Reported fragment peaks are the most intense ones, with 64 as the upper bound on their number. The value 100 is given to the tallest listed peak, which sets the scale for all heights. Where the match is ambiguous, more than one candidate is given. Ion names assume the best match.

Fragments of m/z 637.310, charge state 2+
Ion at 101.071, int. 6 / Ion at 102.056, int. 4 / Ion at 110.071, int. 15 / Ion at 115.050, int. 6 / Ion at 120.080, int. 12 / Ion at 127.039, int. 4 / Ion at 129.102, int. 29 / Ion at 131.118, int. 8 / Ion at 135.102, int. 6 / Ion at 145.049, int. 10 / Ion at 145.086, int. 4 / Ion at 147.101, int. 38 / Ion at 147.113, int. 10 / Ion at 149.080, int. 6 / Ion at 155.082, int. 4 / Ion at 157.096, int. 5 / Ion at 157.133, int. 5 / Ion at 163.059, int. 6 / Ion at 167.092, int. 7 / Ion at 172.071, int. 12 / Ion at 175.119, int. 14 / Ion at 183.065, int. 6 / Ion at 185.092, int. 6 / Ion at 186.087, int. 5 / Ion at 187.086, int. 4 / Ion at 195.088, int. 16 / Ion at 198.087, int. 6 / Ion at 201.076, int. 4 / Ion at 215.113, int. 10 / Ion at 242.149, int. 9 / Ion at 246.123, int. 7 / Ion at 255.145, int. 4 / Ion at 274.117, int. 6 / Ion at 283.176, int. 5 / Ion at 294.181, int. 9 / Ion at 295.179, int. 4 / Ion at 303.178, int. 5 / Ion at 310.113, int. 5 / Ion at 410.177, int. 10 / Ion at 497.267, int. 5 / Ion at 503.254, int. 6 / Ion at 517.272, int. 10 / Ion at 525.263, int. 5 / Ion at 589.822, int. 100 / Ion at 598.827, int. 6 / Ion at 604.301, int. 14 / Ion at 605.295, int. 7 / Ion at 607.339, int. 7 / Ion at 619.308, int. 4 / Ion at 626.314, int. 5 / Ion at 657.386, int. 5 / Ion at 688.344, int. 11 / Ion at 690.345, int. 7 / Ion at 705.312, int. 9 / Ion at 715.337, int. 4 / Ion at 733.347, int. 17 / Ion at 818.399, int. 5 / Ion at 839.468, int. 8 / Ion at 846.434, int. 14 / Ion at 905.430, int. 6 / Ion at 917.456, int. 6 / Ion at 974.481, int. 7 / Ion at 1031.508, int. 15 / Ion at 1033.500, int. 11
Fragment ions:
- imm. E, 102.06
- b2, 115.05
- b3, 172.07
- y1, 175.12
- int(GGA), 186.09
- y2-NH3, 215.11
- int(GAL), 242.15
- b7-H2O, 410.18
- y5, 517.27
- y6, 604.30
- y7-H2O, 715.34
- y7, 733.35
- y8, 846.43
- y9, 917.46
- y10, 974.48
- y11, 1031.51
ID: GGGAGGALESPTSGR, almost certain
Modifications: none; Formula: C50H84N18O21; Monoisotopic mass: 1272.6058 Da; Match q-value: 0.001; Order not fixed by the main ion series: P11-G14

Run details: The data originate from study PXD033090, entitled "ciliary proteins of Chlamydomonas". Taxon: Chlamydomonas reinhardtii. Recorded for this sample: strain: 21gr (CC-1690, mt+); genotype: wild type; material: cilia. The proteins had been digested by trypsin. Spectra were recorded on Q Exactive HF using HCD fragmentation.